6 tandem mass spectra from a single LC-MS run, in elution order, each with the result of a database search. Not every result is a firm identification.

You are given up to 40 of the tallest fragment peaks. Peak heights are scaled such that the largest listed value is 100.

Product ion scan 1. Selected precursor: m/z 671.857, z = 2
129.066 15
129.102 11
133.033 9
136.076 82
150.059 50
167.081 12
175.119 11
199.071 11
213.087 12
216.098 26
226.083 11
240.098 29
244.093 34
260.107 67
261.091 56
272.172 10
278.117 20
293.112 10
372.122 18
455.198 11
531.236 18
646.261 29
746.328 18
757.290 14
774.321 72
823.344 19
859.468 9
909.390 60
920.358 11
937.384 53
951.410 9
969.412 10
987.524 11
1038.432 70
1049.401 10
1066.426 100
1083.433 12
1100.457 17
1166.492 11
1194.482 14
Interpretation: QQVQGTLAAEAAR
How sure: low
Matched peaks: 175.119 y1, 859.468 y9, 987.524 y10, 240.098 b2-NH3

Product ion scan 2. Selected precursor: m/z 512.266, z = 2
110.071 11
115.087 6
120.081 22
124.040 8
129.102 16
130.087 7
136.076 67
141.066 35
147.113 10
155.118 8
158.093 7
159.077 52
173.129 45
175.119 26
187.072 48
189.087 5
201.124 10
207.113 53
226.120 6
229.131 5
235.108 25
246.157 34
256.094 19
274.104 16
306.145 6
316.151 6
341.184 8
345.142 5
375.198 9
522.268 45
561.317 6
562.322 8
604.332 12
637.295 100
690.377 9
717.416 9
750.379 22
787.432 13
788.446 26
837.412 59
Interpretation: unidentified

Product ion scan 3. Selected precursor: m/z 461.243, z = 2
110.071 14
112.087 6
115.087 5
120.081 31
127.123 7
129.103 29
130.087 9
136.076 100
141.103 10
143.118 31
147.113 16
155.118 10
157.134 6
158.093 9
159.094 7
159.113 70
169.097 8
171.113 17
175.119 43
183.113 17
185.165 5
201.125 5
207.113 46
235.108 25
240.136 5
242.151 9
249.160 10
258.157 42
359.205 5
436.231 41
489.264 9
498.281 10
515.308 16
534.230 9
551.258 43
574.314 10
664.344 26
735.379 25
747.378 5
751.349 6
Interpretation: unassigned

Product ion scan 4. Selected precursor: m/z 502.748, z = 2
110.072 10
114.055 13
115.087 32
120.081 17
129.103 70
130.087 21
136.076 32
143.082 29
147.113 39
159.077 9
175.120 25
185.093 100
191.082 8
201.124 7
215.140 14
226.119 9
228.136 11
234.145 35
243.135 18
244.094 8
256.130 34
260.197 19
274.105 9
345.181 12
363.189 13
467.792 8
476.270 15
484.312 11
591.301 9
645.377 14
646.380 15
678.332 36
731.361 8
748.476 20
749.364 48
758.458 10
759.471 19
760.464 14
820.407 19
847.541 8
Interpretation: (+42.01)-AAASMVGMPK
How sure: low
Matched peaks: 147.113 y1, 749.364 y7, 820.407 y8, 114.055 b1, 185.093 b2, 256.130 b3, 129.103 y1-H2O, 130.087 y1-NH3, 731.361 y7-H2O, 228.136 a3

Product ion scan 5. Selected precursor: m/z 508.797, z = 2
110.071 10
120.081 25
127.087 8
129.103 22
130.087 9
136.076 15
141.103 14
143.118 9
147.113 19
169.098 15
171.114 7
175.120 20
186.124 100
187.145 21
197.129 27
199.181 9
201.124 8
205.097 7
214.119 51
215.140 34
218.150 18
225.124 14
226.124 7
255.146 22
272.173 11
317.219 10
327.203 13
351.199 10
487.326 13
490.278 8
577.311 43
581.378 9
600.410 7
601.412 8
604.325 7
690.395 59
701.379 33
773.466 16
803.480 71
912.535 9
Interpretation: NVILSAFPR
How sure: fairly high
Residues whose order the peaks leave open: N1-V2, A6-F7
Matched peaks: 175.120 y1, 272.173 y2, 490.278 y4, 577.311 y5, 690.395 y6, 803.480 y7, 214.119 b2, 327.203 b3, 255.146 y2-NH3, 186.124 a2, 201.124 int(LS), 120.081 imm. F

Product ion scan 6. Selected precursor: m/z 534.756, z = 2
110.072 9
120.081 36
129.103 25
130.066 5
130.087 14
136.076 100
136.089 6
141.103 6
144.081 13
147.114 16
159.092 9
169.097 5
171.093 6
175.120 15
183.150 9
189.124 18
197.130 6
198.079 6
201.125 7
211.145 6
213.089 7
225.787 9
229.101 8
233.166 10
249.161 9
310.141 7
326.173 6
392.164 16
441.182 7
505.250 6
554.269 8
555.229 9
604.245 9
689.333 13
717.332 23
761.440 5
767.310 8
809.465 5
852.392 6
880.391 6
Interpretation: LPDPMYYIG
How sure: medium
Matched peaks: 189.124 y2, 211.145 b2, 326.173 b3, 554.269 b5, 717.332 b6, 880.391 b7, 183.150 a2, 689.333 a6, 310.141 int(PDP), 392.164 int(PMY), 441.182 int(PDPM), 555.229 int(PMYY), 604.245 int(PDPMY), 767.310 int(PDPMYY), 136.076 imm. Y

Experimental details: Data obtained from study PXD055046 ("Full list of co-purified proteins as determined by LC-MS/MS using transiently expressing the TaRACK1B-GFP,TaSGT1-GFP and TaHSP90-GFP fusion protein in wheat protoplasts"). Species sampled: Triticum aestivum. Protoplasts harvested 16 h after transfection, lysed, immunoprecipitated on beads, glycine elution; SDS lysis, overnight trypsin digestion, C18 desalting; nanoLC (Easy nLC) Q Exactive LC-MS/MS, data-dependent acquisition. Experimental condition: material: protoplasts; genotype: transient expression of TaSGT1-GFP; treatment: bait TaSGT1-GFP; time: 16 h after transfection; extract: immunoprecipitation eluate. The proteins were cleaved with trypsin. The data were collected using HCD fragmentation.